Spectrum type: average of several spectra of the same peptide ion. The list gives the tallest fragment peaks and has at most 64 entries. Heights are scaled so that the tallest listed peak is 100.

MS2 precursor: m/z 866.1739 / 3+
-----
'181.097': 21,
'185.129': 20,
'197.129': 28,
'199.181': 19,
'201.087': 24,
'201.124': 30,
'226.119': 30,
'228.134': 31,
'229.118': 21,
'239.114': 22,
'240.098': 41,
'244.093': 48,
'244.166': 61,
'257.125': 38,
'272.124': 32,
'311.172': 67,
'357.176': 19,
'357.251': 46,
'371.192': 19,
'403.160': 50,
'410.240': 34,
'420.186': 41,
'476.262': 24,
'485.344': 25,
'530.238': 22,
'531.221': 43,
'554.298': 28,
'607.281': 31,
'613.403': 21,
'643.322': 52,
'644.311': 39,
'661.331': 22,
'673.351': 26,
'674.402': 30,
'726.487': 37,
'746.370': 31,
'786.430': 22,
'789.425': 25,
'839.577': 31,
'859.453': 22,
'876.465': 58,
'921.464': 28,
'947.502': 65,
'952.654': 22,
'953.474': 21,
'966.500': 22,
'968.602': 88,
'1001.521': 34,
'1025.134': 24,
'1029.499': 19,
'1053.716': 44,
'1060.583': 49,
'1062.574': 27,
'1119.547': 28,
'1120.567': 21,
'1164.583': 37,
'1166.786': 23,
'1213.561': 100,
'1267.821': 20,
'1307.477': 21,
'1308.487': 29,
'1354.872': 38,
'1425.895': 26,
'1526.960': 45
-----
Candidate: QQYQLPVNVTASTLTLLLQKPLK - 0.99
Modifications: none | Matched intensity: 48% | From protein: Regulatory ATPase RavA (ravA, P31473) | Location: 349-371 | Protein's organism: Escherichia coli
What each peak is:
y3	357.25
y4	485.34
y5	613.40
y6	726.49
y7	839.58
y8	952.65
y9	1053.72
y10	1166.79
y11	1267.82
y12	1354.87
y13	1425.90
y14	1526.96
y18(2+)	968.60
y19(2+)	1025.13
b2	257.13
b3	420.19
b5	661.33
b2-H2O	239.11
b2-NH3	240.10
b3-NH3	403.16
b4-H2O	530.24
b4-NH3	531.22
b5-H2O	643.32
b5-NH3	644.31
b8-H2O	953.47
int PV	197.13
int VT	201.12
int PVN	311.17
int PVNV	410.24

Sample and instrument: The sample under study is from Escherichia coli. How were the ions fragmented? By HCD.